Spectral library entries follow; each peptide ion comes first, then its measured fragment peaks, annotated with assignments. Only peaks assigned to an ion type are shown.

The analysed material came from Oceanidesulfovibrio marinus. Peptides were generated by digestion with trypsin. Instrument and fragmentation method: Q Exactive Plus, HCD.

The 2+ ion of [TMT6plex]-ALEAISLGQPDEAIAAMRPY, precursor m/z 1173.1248
185.0923 3 int. PD-CO
213.0869 4 int. PD
230.1697 39 cleaved tag
273.2120 19 a1
279.1335 15 y2
301.2069 58 b1
314.1705 7 int. LEA
342.1297 6 int. PDE
386.2959 11 a2
414.2899 44 b2
418.2087 5 y3-NH3
435.2348 12 y3
515.3399 9 a3
543.3336 78 b3
566.2759 11 y4
586.3742 9 a4
614.3704 100 b4
637.3137 12 y5
699.4597 12 a5
708.3502 19 y6
727.4546 98 b5
796.4754 11 b6-H2O
814.4876 47 b6
821.4321 6 y7
892.4658 13 y8
899.5739 6 a7
909.5596 41 b7-H2O
927.5713 24 b7
984.5899 23 b8
1021.5132 43 y9
1034.0605 27 b18^2
1084.6548 5 a9
1112.6519 50 b9
1164.1180 13 precursor-H2O^2
1164.6198 32 precursor-H2O^2 iso1
1233.5933 66 y11
1324.7297 20 b11
1344.6263 6 y12-NH3
1361.6505 10 y12
1418.6697 54 y13
1524.8120 7 b13
1531.7577 17 y14
1618.7893 50 y15
1637.8997 5 b14
1638.9049 5 b14 iso1
1731.8689 18 y16
1779.9730 5 b16
1802.8997 17 y17
1931.9380 10 y18
2045.0197 6 y19
P(correct): 0.99

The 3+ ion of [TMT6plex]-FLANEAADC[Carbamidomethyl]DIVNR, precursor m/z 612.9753
102.0553 67 imm. E
120.0809 68 imm. F
133.0429 13 imm. C(cam)
158.0921 8 y1-NH3
175.1188 55 y1
230.1700 93 cleaved tag
272.1354 15 y2-NH3
289.1612 29 y2
377.2384 21 b1
388.2295 56 y3
388.6891 8 y6^2
389.1478 8 int. C[Carbamidomethyl]DI
391.0909 14 int. DC[Carbamidomethyl]D
462.1278 8 int. ADC[Carbamidomethyl]D
490.3222 57 b2
501.3138 54 y4
561.3592 76 b3
616.3408 43 y5
675.4020 100 b4
776.3707 42 y6
776.4492 11 a5
804.4442 73 b5
875.4835 22 b6
891.3974 53 y7
962.4344 53 y8
1033.4742 12 y9
1061.5441 9 b8
P(correct): 0.99

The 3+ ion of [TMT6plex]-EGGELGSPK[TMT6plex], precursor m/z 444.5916
102.0554 23 imm. E
230.1698 50 cleaved tag
237.1676 83 y2^2
300.1889 28 y4-H2O^2
331.2171 11 a1
376.2751 87 y1
473.2567 16 b3
473.3278 97 y2
574.3028 14 a4
599.3710 14 y4-H2O
602.2975 100 b4
715.3793 14 b5
772.4030 24 b6
P(correct): 0.99

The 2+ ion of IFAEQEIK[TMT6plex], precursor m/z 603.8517
101.0714 8 imm. Q
102.0552 4 imm. E
120.0809 40 imm. F
173.0919 9 int. AE-CO
191.1178 8 int. FA-CO
201.0867 20 int. AE
219.1126 14 int. FA
230.1701 37 cleaved tag
233.1647 74 a2
240.0977 13 int. EQ-H2O
258.1079 13 int. EQ
261.1595 71 b2
329.1450 9 int. AEQ
332.1962 25 b3
348.1545 9 int. FAE
353.1807 2 int. QEI-H2O
364.7282 18 y4-H2O^2
371.1923 2 int. QEI
373.7329 2 y4^2
376.2752 100 y1
429.7412 3 y5-NH3^2
433.2445 4 a4
458.1873 6 int. AEQE
461.2394 5 b4
476.2139 4 int. FAEQ
489.3592 64 y2
600.3921 6 y3-H2O
618.4019 52 y3
718.3392 3 b6
728.4475 5 y4-H2O
729.4330 16 y4-NH3
746.4607 33 y4
857.4937 5 y5-H2O
875.5026 19 y5
929.5140 2 y6-NH3
946.5402 35 y6
P(correct): 0.99

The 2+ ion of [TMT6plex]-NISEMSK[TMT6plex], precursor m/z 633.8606
102.0554 4 imm. E
230.1698 97 cleaved tag
344.2120 26 b1
376.2747 100 y1
429.3014 10 a2
457.2962 15 b2
463.3068 51 y2
544.3293 6 b3
594.3481 10 y3
624.8599 9 precursor-H2O^2
625.3502 17 precursor-NH3^2
673.3722 10 b4
723.3912 4 y4
804.4083 4 b5
810.4203 19 y5
923.5030 6 y6
P(correct): 0.99